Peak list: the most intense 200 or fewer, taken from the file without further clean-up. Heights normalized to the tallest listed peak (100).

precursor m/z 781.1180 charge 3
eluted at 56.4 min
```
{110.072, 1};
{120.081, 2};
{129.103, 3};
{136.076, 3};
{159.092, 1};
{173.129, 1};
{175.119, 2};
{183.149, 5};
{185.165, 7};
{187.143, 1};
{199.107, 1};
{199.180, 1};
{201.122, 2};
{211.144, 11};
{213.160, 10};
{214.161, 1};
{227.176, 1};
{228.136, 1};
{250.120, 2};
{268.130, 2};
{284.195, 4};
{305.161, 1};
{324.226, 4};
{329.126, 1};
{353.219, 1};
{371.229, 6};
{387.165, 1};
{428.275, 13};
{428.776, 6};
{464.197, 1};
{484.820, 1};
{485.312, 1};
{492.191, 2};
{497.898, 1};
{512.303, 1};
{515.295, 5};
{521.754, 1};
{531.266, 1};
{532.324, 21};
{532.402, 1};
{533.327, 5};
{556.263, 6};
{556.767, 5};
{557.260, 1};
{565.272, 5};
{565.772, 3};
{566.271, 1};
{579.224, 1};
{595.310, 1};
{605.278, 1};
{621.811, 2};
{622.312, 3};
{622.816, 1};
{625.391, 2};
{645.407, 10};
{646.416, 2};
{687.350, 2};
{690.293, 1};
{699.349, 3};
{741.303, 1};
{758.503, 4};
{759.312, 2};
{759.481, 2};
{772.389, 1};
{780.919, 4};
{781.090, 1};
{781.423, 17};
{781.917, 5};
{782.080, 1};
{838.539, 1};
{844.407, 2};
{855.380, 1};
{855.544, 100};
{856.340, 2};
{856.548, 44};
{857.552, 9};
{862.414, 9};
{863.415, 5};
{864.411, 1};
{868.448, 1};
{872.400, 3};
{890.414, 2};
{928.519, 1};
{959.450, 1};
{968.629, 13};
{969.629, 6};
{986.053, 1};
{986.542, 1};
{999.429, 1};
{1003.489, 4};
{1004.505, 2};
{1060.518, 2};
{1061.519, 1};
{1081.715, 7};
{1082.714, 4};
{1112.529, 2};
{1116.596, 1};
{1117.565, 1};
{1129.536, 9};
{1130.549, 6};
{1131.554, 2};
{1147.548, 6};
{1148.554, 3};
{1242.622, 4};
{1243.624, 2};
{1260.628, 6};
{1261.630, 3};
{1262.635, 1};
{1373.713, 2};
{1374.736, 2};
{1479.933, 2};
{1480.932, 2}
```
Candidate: IVASPGC[+71.0371]YPTSILLPLIPLFR
Match confidence: 70%
Alternatives: none of these, probability 30%
Measured neutral mass: 2340.332 Da
Ion assignments: y1+ at 175.12 | y4+ at 532.32 | y5+ at 645.41 | y7+ at 855.54 | y7++ at 428.28 | y8+ at 968.63 | y8++ at 484.82 | y9+ at 1081.72 | y13+ at 1479.93 | y17++ at 986.05 | b2+ at 213.16 | b3+ at 284.20 | b4+ at 371.23 | b7+ at 699.35 | b8+ at 862.41 | b10+ at 1060.52 | b11+ at 1147.55 | b12+ at 1260.63 | b13+ at 1373.71 | y2-NH3+ at 305.16 | y4-NH3+ at 515.30 | y16-H2O++ at 928.52 | b4-H2O+ at 353.22 | b8-H2O+ at 844.41 | b11-H2O+ at 1129.54 | b12-H2O+ at 1242.62 | a2+ at 185.17 | SI-CO internal at 173.13 | LP-CO internal at 183.15 | PT internal at 199.11 | IL-CO internal at 199.18 | SI internal at 201.12 | LP internal at 211.14 | IL internal at 227.18 | LLP internal at 324.23 | PGC[+71.0371] internal at 329.13 | PGC[+71.0371]Y internal at 492.19 | PTSILL internal at 625.39 | PGC[+71.0371]YPT internal at 690.29 | immonium F at 120.08 | immonium Y at 136.08 | b2+ M+1 at 214.16 | y7++ M+1 at 428.78 | y4+ M+1 at 533.33 | y5+ M+1 at 646.42 | y7+ M+1 at 856.55 | y7+ M+2 at 857.55 | b8+ M+1 at 863.42 | b8+ M+2 at 864.41 | y8+ M+1 at 969.63 | b10+ M+1 at 1061.52 | y9+ M+1 at 1082.71 | b11+ M+1 at 1148.55 | b12-H2O+ M+1 at 1243.62 | b12+ M+1 at 1261.63 | b12+ M+2 at 1262.64 | y13+ M+1 at 1480.93

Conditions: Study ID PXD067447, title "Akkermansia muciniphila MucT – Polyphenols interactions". The sample was sourced from Akkermansia muciniphila ATCC BAA-835. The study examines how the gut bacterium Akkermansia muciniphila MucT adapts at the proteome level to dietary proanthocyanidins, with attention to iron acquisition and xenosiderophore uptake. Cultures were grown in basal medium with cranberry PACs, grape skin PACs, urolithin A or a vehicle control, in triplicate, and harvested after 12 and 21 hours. Sample conditions: strain: MucT (ATCC BAA-835); material: cells; medium: basal medium; treatment: vehicle control; time: 12 h. Peptides were generated by digestion with trypsin. Recorded with HCD fragmentation (instrument: Orbitrap Exploris 480).